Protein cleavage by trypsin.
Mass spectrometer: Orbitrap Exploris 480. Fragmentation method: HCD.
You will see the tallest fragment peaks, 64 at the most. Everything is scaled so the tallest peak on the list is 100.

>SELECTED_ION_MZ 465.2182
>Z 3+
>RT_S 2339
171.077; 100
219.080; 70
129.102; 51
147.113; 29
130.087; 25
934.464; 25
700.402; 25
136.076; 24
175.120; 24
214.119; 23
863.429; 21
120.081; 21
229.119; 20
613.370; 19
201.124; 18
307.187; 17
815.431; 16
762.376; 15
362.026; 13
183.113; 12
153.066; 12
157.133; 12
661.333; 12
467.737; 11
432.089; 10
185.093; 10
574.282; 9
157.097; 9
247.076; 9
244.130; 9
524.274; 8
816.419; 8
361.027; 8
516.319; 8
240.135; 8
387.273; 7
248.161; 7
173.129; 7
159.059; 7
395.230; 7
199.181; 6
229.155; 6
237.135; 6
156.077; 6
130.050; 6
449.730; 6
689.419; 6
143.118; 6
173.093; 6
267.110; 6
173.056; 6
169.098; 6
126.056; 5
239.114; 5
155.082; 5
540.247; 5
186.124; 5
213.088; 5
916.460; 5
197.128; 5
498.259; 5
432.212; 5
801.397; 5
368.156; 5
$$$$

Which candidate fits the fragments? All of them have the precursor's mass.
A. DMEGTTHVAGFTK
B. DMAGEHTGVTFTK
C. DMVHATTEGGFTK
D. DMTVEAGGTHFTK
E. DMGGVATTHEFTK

DMGGVATTHEFTK, candidate E. b and y ions matched to peaks: 5 for A, 5 for B, 5 for C, 5 for D and 11 for E.

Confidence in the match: 0.99
Peak labels: 219.08 = a2+ | 129.10 = y1-H2O+ | 147.11 = y1+ | 130.09 = y1-NH3+ | 934.46 = y8+ | 214.12 = internal GGV | 863.43 = y7+ | 120.08 = imm F | 762.38 = y6+ | 661.33 = y5+ | 467.74 = y8++ | 247.08 = b2+ | 524.27 = y4+ | 248.16 = y2+ | 395.23 = y3+ | 916.46 = y8-H2O+ | 432.21 = y7++ | 368.16 = internal THE